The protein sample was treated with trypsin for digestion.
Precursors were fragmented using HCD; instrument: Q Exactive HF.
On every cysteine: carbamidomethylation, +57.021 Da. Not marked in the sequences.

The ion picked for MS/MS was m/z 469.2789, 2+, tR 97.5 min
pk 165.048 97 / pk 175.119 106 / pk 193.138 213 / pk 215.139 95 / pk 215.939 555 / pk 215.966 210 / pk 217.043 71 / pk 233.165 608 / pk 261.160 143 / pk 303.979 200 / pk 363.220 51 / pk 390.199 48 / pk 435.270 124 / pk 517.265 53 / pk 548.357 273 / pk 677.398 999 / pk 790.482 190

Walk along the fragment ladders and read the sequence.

Converting the precursor at m/z 469.2789 (2+) to neutral mass gives 936.543 Da.

y ions, from the C-terminus, starting at water plus a proton (19.018):
y1 175.119: +156.101 = R
y3 435.270: +260.151 = a gap consistent with F + L/I
y4 548.357: +113.087 = L/I
y5 677.398: +129.041 = E
y6 790.482: +113.084 = L/I
From the final y ion to the whole peptide (MH+): 147.07 = F

b-ion series, N-terminus onward, starting at 1.007 (a proton):
b2 261.160: +260.153 = a gap consistent with F + L/I
b3 390.199: +129.039 = E

Putting the steps together: FLEL(260.151 Da)R. This is not a full sequence. Any L could be I.

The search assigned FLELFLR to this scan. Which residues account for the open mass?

The gap of 260.151 is FL, calculated 260.152.
Whole peptide: calculated 936.543 Da, measured 936.543.

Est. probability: 0.99
Annotation: 175.119: y1; 233.165: a2; 261.160: b2; 390.199: b3; 435.270: y3; 548.357: y4; 677.398: y5; 790.482: y6